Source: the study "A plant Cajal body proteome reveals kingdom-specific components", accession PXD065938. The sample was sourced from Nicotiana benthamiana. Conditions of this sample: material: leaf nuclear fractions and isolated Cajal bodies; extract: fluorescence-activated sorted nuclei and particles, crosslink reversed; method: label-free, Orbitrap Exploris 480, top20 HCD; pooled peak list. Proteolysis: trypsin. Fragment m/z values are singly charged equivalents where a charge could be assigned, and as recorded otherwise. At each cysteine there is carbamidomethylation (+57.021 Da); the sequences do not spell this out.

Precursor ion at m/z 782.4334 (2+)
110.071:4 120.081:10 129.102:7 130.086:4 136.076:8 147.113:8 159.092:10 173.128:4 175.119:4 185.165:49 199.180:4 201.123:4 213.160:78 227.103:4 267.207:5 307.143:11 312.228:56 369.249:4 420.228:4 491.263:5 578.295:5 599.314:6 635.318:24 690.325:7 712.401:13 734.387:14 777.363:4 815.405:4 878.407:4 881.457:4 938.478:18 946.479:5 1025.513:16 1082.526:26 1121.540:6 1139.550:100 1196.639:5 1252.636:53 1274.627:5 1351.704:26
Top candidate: IVVIGGSGFVGSAICK, 99%
Calculated mass: 1562.8490 Da | Explained intensity: 84% | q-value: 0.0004 | Neutral mass: 1562.852 Da
Fragment ions:
imm(F) 120.081
y1-H2O 129.102
y1-NH3 130.086
y1 147.113
a2 185.165
b2 213.160
y2 307.143
b3 312.228
internal VVIG 369.249
y3 420.228
y4 491.263
y5 578.295
y6 635.318
y7 734.387
y8 881.457
y9 938.478
y10 1025.513
y11 1082.526
y12-H2O 1121.540
y12 1139.550
y13 1252.636
y14 1351.704